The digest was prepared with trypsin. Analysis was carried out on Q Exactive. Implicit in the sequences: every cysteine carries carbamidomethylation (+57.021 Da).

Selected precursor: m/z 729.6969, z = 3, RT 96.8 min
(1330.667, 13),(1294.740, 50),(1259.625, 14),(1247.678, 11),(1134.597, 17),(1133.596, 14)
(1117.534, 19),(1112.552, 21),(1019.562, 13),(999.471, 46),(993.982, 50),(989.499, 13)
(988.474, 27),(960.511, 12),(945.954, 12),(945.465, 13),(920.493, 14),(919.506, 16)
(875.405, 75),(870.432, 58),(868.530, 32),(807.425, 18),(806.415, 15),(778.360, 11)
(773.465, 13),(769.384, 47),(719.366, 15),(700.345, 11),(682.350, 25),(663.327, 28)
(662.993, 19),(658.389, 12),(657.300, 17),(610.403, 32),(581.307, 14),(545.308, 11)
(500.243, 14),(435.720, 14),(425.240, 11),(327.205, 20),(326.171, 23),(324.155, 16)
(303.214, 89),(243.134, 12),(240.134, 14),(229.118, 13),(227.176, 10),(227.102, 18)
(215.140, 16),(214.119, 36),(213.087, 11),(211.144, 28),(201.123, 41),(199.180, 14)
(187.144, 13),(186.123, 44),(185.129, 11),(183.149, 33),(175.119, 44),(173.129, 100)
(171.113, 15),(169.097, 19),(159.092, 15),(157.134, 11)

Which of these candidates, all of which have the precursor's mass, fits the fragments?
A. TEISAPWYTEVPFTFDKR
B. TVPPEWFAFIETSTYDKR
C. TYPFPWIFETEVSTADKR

Option: B; peptide: TVPPEWFAFIETSTYDKR.

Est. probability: 0.99
Peak assignments: 175.119 is y1 +R, 303.214 is y2 +K, 581.307 is y4 +YD, 682.350 is y5 +T, 769.384 is y6 +S, 870.432 is y7 +T, 435.720 is y7^2, 999.471 is y8 +E, 500.243 is y8^2, 1112.552 is y9 +I, 1259.625 is y10 +F, 1330.667 is y11 +A, 945.465 is y15^2, 993.982 is y16^2 +P, 662.993 is y16^3, 201.123 is b2 +TV, 173.129 is a2, 215.140 is internal IE-CO, 227.102 is internal PE, 243.134 is internal IE, 324.155 is internal PPE, 657.300 is internal PPEWF, 778.360 is internal PEWFAF, 159.092 is imm W, 663.327 is y16^3+i
Further peaks fit a co-eluting peptide: NVILVVEKPSELPLIAEVAR, 3+, precursor 730.44. Ions: 214.119 is b2, 327.205 is b3, 545.308 is y5, 658.389 is y6, 868.530 is y8, 1294.740 is y12